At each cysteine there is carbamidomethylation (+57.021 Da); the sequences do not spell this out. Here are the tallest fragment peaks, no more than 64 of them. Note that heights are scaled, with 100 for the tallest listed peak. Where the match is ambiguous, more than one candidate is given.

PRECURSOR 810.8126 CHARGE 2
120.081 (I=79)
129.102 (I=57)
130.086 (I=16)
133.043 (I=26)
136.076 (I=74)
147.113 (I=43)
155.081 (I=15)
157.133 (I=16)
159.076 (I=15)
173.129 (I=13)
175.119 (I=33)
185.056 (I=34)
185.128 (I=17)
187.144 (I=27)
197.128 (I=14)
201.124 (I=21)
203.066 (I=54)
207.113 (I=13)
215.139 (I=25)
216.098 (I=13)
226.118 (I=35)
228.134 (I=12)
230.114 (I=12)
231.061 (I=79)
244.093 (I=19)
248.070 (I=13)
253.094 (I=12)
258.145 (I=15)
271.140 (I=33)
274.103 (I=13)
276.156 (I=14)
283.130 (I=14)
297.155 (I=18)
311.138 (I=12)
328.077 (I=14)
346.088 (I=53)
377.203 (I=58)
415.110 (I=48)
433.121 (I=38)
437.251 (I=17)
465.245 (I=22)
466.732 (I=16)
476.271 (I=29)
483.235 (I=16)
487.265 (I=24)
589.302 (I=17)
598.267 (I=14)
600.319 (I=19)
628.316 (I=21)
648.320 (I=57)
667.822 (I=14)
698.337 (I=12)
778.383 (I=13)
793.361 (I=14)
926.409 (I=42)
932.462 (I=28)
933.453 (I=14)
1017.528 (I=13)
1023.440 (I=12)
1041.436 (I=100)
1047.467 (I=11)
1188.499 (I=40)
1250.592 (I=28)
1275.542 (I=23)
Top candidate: DDDSFDDYGDVTEK (0.99)
Formula: C67H93N15O32 | Monoisotopic mass: 1619.6111 Da | Error: -0.3 ppm | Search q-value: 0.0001 | Protein's organism: Giardia intestinalis | Measured neutral mass: 1619.611 Da | Residues whose order the peaks leave open: D7-Y8, G9-D10
Marked peaks:
  120.08 immonium F
  129.10 y1-H2O
  130.09 y1-NH3
  136.08 immonium Y
  147.11 y1
  173.13 VT-CO internal
  201.12 VT internal
  203.07 a2
  231.06 b2
  258.15 y2-H2O
  276.16 y2
  328.08 b3-H2O
  346.09 b3
  377.20 y3
  415.11 b4-H2O
  433.12 b4
  476.27 y4
  648.32 y6
  926.41 y8
  1041.44 y9
  1188.50 y10
  1275.54 y11

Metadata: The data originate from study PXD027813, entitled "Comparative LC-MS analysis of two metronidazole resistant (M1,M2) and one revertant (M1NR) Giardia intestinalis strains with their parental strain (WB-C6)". Sampled organism(s): Giardia lamblia ATCC 50803. Proteomic comparison of two UV-mutagenesis-derived, in vitro selected metronidazole-resistant Giardia intestinalis lines (M1, M2) and a spontaneous sensitive revertant (M1NR) with their parental line WB-C6, to find changes underlying metronidazole resistance. Four replicates per line were grown without metronidazole; M1 was also grown with 20 µM metronidazole. The sample: material: trophozoite cells; medium: TYI-S-33; strain: WB-C6; genotype: parental, metronidazole sensitive. The proteins were cleaved with trypsin. MS2 spectra: HCD, acquired on Q Exactive Plus.